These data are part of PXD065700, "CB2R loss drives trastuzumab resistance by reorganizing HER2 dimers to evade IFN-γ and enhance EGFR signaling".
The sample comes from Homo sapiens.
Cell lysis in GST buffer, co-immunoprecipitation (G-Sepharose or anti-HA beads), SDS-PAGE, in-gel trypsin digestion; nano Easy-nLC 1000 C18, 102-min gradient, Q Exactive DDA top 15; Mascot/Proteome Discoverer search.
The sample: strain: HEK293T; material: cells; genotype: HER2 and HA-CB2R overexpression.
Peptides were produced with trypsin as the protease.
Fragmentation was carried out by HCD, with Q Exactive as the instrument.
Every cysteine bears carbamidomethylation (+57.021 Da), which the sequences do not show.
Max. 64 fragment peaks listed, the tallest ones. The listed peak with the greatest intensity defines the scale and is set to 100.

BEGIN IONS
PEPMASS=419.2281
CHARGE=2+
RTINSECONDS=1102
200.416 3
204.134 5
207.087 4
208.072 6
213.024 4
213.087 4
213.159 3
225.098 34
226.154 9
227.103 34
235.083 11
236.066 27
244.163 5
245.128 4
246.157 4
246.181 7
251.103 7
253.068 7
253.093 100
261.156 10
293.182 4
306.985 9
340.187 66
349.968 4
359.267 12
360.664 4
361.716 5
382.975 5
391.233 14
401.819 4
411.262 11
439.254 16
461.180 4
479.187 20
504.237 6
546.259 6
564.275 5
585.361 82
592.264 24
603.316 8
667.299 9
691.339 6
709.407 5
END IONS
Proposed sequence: DHPELVK (confidence 95%)
Modified residues: none
Calculated monoisotopic mass: 836.4392 Da
Share of listed intensity explained: 70%
Bonds covered: 5 of 6
Protein match: T-complex protein 1 subunit beta (CCT2, P78371)
Location: 336-342
Taxon: Homo sapiens
Measured neutral mass: 836.442 Da
Termini: one end was not made by the enzyme
Residues whose order the peaks leave open: P3-E4
Annotated peaks: 213.159 is int. LV | 225.098 is a2 | 227.103 is int. PE | 235.083 is b2-H2O | 246.181 is y2 | 253.093 is b2 | 293.182 is y5²⁺ | 340.187 is int. PEL | 359.267 is y3 | 361.716 is y6²⁺ | 439.254 is int. PELV | 461.180 is b4-H2O | 479.187 is b4 | 564.275 is a5 | 585.361 is y5 | 592.264 is b5 | 691.339 is b6